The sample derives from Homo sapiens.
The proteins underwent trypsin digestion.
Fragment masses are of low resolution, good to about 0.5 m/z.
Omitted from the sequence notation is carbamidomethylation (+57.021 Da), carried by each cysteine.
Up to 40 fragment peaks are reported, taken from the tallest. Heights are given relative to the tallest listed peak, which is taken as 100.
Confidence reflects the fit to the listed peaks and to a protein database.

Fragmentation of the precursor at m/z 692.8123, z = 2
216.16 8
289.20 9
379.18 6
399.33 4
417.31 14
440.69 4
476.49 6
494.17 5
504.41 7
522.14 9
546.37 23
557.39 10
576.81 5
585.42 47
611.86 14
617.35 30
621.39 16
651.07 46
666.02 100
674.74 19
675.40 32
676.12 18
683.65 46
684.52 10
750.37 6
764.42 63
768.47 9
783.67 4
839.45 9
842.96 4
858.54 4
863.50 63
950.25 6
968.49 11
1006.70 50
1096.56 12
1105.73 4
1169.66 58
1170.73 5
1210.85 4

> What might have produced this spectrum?
EQYEAM[Oxidation]AEKNR
Certainty: secure

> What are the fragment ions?
289.20 → y2+
399.33 → y3-H2O+
417.31 → y3+
546.37 → y4+
617.35 → y5+
621.39 → b5+
683.65 → precursor-H2O++
750.37 → b6-H2O+
764.42 → y6+
768.47 → b6+
839.45 → b7+
968.49 → b8+
1096.56 → b9+

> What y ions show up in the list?
y2, y3, y4, y5 and y6.

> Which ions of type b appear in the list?
b5, b6, b7, b8 and b9.